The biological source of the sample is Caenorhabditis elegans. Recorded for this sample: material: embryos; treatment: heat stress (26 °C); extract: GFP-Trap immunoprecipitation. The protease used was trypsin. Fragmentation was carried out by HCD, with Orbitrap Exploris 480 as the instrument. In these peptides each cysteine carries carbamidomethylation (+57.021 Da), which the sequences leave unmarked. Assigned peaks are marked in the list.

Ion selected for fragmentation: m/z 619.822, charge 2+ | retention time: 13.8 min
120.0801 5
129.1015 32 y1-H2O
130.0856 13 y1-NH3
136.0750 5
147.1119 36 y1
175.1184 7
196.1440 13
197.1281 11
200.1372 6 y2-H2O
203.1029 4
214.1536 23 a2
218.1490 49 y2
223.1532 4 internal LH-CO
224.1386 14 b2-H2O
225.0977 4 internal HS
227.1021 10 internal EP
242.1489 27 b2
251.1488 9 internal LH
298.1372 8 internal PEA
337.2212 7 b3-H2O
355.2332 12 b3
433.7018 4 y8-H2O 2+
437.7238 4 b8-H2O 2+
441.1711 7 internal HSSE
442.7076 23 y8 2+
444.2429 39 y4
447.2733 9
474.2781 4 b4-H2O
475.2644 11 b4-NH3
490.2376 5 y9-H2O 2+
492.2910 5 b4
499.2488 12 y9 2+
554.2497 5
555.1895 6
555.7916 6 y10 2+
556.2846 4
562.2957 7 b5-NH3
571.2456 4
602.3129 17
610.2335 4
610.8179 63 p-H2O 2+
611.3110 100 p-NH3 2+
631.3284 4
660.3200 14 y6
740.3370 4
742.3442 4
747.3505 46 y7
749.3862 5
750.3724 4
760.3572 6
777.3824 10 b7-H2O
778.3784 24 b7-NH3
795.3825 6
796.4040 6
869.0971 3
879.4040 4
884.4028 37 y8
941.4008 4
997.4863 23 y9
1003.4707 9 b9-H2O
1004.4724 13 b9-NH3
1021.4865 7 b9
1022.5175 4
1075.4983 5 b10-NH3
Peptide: QLLHSSEPEAK
Chance of being right: 0.99
Molecular formula: C53H87N15O19; Monoisotopic mass: 1237.6303 Da; Intensity explained: 83%; From protein: Cell division cycle protein 73 (cdc-73, Q9N5U5); Protein's organism: Caenorhabditis elegans